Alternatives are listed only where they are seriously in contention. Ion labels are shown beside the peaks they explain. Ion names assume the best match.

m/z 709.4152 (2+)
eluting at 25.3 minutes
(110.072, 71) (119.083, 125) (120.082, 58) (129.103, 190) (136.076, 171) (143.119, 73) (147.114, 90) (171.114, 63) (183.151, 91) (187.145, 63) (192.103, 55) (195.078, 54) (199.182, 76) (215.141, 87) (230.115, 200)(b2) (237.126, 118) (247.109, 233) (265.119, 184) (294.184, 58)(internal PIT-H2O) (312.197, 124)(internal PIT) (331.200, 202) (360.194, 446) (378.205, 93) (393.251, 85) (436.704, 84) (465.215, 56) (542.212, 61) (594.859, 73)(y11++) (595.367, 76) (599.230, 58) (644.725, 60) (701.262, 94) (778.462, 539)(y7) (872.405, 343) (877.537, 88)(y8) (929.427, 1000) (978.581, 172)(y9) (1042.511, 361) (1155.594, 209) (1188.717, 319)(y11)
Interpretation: TQPITVPQPIPAR
Chance of being right: 90%
PTMs: none
Precursor mass error: +4.9 ppm
Intensity explained: 24%
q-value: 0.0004
Protein match: YbbR-like domain-containing protein (C3Y92_11870, A0A4P6I233)
Measured neutral mass: 1416.816 Da
Apparently also in the isolation window: YTLLGPDEAEPSK (2+), giving 147.114 [y1]; 265.119 [b2]; 331.200 [y3]; 378.205 [b3]; 872.405 [y8]; 929.427 [y9]; 1042.511 [y10]; 1155.594 [y11]

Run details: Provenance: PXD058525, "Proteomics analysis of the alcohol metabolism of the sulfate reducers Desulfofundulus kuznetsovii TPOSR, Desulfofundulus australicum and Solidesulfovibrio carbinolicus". Sample details: material: cells; genotype: wild type; treatment: electron donor: methanol; dose: 20 mM; medium: sulfate basal medium with cobalt and vitamin B12; time: mid-exponential phase. The digest was prepared with trypsin. MS instrument: Orbitrap Exploris 480 | fragmentation: HCD.